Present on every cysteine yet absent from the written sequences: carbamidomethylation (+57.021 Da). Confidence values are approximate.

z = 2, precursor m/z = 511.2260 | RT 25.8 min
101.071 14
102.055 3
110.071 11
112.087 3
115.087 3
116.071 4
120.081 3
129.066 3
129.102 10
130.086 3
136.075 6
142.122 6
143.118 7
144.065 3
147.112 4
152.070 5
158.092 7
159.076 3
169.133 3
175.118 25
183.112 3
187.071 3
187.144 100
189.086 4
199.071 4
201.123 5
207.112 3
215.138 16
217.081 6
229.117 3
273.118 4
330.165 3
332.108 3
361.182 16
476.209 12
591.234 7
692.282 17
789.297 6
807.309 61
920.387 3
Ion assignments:
y_1: 175.118
y_3: 361.182
y_4: 476.209
y_5: 591.234
y_6: 692.282
y_7: 807.309
y_8: 920.387
b_2: 215.138
b_3: 330.165
y_1-NH3: 158.092
y_2-NH3: 273.118
y_7-H2O: 789.297
a_2: 187.144
int(DA-CO): 159.076
int(DA): 187.071
int(DT-CO): 189.086
int(DT-H2O): 199.071
int(LD-CO): 201.123
int(DT): 217.081
int(LD): 229.117
int(DTD): 332.108
imm(R-NH3): 112.087
Possible peptides:
  TLDTDDADR: confident, 99%
Elemental formula: C39H64N12O20
Mass error: +1.4 ppm
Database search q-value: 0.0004
Order not fixed by the main ion series: A7-D8

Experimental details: This sample is of Brugia malayi origin. Conditions of this sample: material: microfilariae; time: microfilariae; treatment: PNGase F deglycosylation in 18O water; extract: total tryptic peptides (no enrichment). Protein digestion was performed with trypsin. The instrument in this experiment was Q Exactive; ions were fragmented by HCD.